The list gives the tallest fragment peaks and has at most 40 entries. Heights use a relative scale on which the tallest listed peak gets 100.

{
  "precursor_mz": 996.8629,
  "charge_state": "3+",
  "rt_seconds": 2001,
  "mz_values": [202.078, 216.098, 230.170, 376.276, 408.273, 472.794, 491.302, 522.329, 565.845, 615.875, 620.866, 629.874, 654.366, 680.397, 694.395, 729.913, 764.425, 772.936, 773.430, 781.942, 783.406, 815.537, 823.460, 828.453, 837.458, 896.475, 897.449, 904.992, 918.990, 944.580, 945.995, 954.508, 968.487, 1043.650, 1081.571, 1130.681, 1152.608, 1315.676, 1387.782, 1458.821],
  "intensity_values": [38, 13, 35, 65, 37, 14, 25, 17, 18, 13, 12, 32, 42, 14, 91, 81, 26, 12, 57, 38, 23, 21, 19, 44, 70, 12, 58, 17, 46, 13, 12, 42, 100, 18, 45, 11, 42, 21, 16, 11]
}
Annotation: internal-SQ 216.098, intact tag 230.170, y1 376.276, b3++ 408.273, b4++ 472.794, y2 491.302, b5++ 522.329, b6++ 565.845, b7-H2O++ 620.866, b7++ 629.874, y3 654.366, b8++ 694.395, b9++ 729.913, b10-H2O++ 764.425, b10++ 773.430, y4 783.406, b3 815.537, b11-H2O++ 828.453, b11++ 837.458, y5 897.449, b12++ 918.990, b4 944.580, b13-NH3++ 945.995, b13++ 954.508, y6 968.487, b5 1043.650, y7 1081.571, b6 1130.681, y8 1152.608, y9 1315.676, b8 1387.782, b9 1458.821
Interpretation: [TMT6plex]-K[TMT6plex]IDEVSQEASQYAIANEYDK[TMT6plex]
Conf.: almost certain
PTMs: a TMT 6/10/11-plex tag on the N-terminus, a TMT 6/10/11-plex tag on K1 and a TMT 6/10/11-plex tag on K20; Molecular formula: C123[13C]12H213N28[15N]3O44; Calculated monoisotopic mass: 2987.5696 Da; Mass error: -0.9 ppm; Bond coverage: 17 of 19; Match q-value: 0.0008; Observed mass: 2987.567 Da; Order not fixed by the main ion series: K1-D3

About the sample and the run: Organism(s): Chryseobacterium sp. P567. Experimental condition: strain: WX1; material: cells; time: 24 h; medium: doxycycline degradation medium. Protease for the digest: trypsin. Instrument = Orbitrap Exploris 480; fragmentation = HCD.